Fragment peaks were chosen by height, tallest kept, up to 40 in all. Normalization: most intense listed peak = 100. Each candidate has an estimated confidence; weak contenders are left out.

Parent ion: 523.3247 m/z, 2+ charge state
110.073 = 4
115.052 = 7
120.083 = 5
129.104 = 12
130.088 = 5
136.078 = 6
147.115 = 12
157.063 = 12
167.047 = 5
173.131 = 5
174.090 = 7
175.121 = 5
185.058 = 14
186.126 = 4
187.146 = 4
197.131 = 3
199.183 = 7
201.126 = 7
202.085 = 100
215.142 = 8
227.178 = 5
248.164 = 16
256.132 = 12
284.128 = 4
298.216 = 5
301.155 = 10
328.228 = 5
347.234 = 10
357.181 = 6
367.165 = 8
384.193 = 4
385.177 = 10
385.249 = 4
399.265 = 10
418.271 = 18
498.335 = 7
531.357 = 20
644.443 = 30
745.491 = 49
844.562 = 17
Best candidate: SNVTLIAVTK
ID confidence: almost certain
Molecular formula: C46H84N12O15; Mass error: +16.2 ppm; Explained intensity: 83%; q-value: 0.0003; Protein: Pyridoxal phosphate homeostasis protein (CKN69_12120, A0A7Z8G497); Position in protein: 26-35; Precursor neutral mass: 1044.635 Da; Order not fixed by the main ion series: S1-N2
Marked peaks: 129.104 is y_1-H2O; 130.088 is y_1-NH3; 147.115 is y_1; 173.131 is VT-CO internal; 174.090 is a_2; 185.058 is b_2-NH3; 187.146 is TL-CO internal; 197.131 is TL-H2O internal; 199.183 is LI-CO internal; 201.126 is VT internal; 202.085 is b_2; 215.142 is TL internal; 227.178 is LI internal; 248.164 is y_2; 284.128 is b_3-NH3; 298.216 is LIA internal; 301.155 is b_3; 328.228 is TLI internal; 347.234 is y_3; 384.193 is b_4-H2O; 385.177 is b_4-NH3; 385.249 is IAVT internal; 399.265 is TLIA internal; 418.271 is y_4; 531.357 is y_5; 644.443 is y_6; 745.491 is y_7; 844.562 is y_8

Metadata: Experimental condition: material: bacterial cells; medium: meat simulation medium; time: exponential growth phase. The peptides come from proteins digested with trypsin. Peptides were fragmented with HCD and the spectra were recorded on Q Exactive HF-X.